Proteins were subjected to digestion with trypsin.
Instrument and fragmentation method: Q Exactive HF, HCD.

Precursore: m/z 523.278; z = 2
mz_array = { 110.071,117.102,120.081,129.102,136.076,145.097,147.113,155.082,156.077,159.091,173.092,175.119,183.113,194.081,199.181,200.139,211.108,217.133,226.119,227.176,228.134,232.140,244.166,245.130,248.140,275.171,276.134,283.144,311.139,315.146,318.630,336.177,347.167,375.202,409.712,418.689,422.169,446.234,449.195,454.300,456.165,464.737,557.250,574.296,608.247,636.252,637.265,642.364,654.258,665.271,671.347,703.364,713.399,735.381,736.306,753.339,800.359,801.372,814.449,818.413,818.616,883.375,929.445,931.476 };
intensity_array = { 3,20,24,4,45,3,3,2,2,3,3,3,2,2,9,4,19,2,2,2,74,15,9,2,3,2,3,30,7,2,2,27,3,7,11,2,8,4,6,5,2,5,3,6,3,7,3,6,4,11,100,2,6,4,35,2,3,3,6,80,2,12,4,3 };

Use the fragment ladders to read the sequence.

For precursor m/z 523.278 and charge 2+: neutral mass 1044.541 Da.

In the y series, reading runs from the C-terminus and begins at water plus a proton (19.018):
y1 175.119: +156.101 = R
y2 232.140: +57.021 = G
y3 347.167: +115.027 = D
y4 446.234: +99.067 = V
y5 574.296: +128.062 = Q
y6 671.347: +97.051 = P
y7 818.413: +147.066 = F
Last y ion to whole peptide (MH+): 227.14 = a gap that may be A + R, or L/I + N, or Q + V (this step gives no order)

Take a proton (1.007) as the start and read the b series from the N-terminus:
b2 228.134: +227.127 = a gap that may be A + R, or L/I + N, or Q + V (this step gives no order)
b3 375.202: +147.068 = F

These singly charged ions give only part of the sequence: {227.127}FPQVDGR.

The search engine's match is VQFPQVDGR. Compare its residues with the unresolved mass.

Gap 227.127 -> VQ (227.127)
Total: 1044.535 Da calculated, 1044.541 Da from the precursor.

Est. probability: 0.99
Fragment matches:
ion	m/z
F immonium	120.081
y1	175.119
a2	200.139
b2-NH3	211.108
int FP-CO	217.133
int PQ	226.119
b2	228.134
y2	232.140
int FP	245.130
int QF-CO	248.140
int QF	276.134
y6 2+	336.177
y3	347.167
b3	375.202
y7 2+	409.712
y4	446.234
y8-H2O 2+	464.737
y5	574.296
y6	671.347
y7	818.413
y8-NH3	929.445